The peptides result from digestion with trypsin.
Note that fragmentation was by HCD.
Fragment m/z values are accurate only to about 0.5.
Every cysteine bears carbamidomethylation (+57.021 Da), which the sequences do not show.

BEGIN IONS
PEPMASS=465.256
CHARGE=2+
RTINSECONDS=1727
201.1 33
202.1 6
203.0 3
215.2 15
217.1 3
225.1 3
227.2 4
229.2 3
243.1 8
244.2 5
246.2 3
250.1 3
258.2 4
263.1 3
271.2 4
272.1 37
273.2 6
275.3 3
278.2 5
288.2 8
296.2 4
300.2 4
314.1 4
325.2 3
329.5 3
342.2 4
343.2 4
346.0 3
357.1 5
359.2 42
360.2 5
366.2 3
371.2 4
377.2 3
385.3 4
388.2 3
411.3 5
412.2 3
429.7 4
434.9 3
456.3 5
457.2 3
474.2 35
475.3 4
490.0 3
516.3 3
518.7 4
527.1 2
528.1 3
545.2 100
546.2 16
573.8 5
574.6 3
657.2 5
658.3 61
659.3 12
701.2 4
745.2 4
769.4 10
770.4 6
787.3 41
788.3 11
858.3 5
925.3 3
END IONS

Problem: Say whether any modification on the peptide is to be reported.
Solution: No.

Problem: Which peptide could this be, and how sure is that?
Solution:
1. AAEIADAIR (confidence 99%)

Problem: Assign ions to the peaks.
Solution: 271.2: y2-NH3+; 272.1: b3+; 288.2: y2+; 342.2: y3-NH3+; 359.2: y3+; 360.2: y3+ isotope; 474.2: y4+; 475.3: y4+ isotope; 527.1: y5-H2O+; 545.2: y5+; 546.2: y5+ isotope; 658.3: y6+; 659.3: y6+ isotope; 769.4: y7-H2O+; 787.3: y7+; 788.3: y7+ isotope; 858.3: y8+

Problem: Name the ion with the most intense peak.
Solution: It is y5+ at m/z 545.2: the last 5 residues (ADAIR), charge 1+.

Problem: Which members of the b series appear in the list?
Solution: b3.

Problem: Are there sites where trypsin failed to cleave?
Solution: Missed sites: 0.

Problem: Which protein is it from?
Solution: Transcriptional regulatory protein LiaR (liaR, O32197), residues 108 to 116.